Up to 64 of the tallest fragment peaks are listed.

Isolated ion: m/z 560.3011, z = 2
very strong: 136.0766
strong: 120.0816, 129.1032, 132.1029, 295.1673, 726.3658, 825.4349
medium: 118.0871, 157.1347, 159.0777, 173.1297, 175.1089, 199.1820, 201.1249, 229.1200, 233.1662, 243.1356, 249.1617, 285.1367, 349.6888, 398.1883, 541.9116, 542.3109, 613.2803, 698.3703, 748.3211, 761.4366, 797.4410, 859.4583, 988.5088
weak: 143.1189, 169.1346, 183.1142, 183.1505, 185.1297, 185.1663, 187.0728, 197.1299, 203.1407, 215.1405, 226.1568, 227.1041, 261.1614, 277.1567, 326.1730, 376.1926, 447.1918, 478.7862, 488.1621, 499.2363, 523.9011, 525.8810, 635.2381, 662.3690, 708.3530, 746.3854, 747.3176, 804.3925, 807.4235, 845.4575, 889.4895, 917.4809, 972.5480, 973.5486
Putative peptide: M[+15.9949]LHTNLVYL
Posterior probability: 99%
PTMs: oxidation on M1; Formula: C51H82N12O14S; Monoisotopic mass: 1118.5794 Da; Matched intensity: 49%; Source protein: Protein SSXT (SS18, Q15532); Order taken from the database: M1-H3
Assignments:
y(1)+	132.1029
imm Y	136.0766
b(2)-CH4SO+	197.1299
y(2)-H2O+	277.1567
y(2)+	295.1673
b(3)+	398.1883
b(4)+	499.2363
b(5)+	613.2803
b(6)-CH4SO+	662.3690
a(6)+	698.3703
b(6)-H2O+	708.3530
b(6)+	726.3658
b(7)-CH4SO+	761.4366
a(7)+	797.4410
b(7)-H2O+	807.4235
b(7)+	825.4349

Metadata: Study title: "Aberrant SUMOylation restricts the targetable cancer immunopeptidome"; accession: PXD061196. Sampled organism(s): Homo sapiens. The study asks how aberrant SUMOylation shapes the HLA class-I immunopeptidome of lymphoma and other cancer cells. A panel of lymphoma cell lines was profiled by HLA-I ligandomics, and selected lines were treated with the SUMOylation inhibitor subasumstat (TAK-981), IFN-gamma or both. This deposit holds a single HLA class-I ligand run from one untreated panel cell line. Sample details: strain: Karpas-1106P; material: cells (cell line); health: primary mediastinal large B-cell lymphoma; extract: HLA class-I bound peptides (W6/32 immunopurification). The workflow contained no protease digestion step. The instrument in this experiment was Q Exactive; ions were fragmented by HCD.